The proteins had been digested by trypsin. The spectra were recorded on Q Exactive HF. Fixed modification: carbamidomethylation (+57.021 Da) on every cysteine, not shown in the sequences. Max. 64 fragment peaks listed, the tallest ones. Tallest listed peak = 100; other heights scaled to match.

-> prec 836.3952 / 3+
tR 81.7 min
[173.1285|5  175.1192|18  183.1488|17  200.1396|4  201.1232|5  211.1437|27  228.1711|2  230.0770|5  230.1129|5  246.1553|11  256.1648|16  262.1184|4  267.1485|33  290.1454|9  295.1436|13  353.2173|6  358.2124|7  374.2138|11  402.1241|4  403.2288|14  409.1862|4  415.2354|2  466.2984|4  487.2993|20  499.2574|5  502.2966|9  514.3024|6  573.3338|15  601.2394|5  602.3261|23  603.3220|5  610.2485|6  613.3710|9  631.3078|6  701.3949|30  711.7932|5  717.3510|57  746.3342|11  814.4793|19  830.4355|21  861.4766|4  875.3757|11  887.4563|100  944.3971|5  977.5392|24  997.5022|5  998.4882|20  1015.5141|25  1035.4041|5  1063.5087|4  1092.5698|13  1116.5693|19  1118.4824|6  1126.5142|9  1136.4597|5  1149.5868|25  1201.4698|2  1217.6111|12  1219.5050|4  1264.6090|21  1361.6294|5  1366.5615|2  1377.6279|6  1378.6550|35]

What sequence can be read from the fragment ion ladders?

For the precursor at m/z 836.3952 in charge state 3+, the neutral mass is 2506.164 Da.

y series (read from the C-terminus; start 19.018, water plus a proton):
y1 175.1192: +156.1014 = R
y2 246.1553: +71.0361 = A
y3 374.2138: +128.0585 = Q
y4 487.2993: +113.0855 = L/I
y5 602.3261: +115.0268 = D
y6 717.3510: +115.0249 = D
y7 830.4355: +113.0845 = L/I
y8 887.4563: +57.0208 = G
y9 1015.5141: +128.0578 = Q
y10 1116.5693: +101.0552 = T
y11 1217.6111: +101.0418 = T
y12 1377.6279: +160.0168 = C(+57.02)
Spacing between the final y ion and MH+: 1129.54 = a gap that this step does not resolve

b ions, from the N-terminus, starting at a proton (1.007):
b? 256.1648: +255.1575 = tentatively R + V, order unknown
b? 353.2173: +97.0525 = P
b? 466.2984: +113.0811 = L/I
b? 613.3710: +147.0726 = F

Joining the ladders at b 613.3710 and y 1377.6279: 517.18 = a gap that this step does not resolve

Sequence with mass gaps: [255.1575 Da]PLF[517.18 Da]CTTQGLDDLQAR. Leu and Ile weigh the same, so both are written L.

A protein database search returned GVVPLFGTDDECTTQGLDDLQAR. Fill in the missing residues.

255.1575: GVV, 255.158 by calculation
517.18: GTDDE, 517.166 by calculation
The peptide's calculated mass is 2506.165 Da.

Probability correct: 99%
Ion assignments: 175.1192 -> y1 | 183.1488 -> int. PL-CO | 211.1437 -> int. PL | 228.1711 -> a3 | 230.1129 -> int. TQ | 246.1553 -> y2 | 256.1648 -> b3 | 353.2173 -> b4 | 358.2124 -> int. PLF | 374.2138 -> y3 | 415.2354 -> int. PLFG | 466.2984 -> b5 | 487.2993 -> y4 | 499.2574 -> y9-H2O(2+) | 602.3261 -> y5 | 613.3710 -> b6 | 631.3078 -> int. PLFGTD | 717.3510 -> y6 | 830.4355 -> y7 | 887.4563 -> y8 | 997.5022 -> y9-H2O | 998.4882 -> y9-NH3 | 1015.5141 -> y9 | 1116.5693 -> y10 | 1126.5142 -> y20(2+) | 1217.6111 -> y11 | 1377.6279 -> y12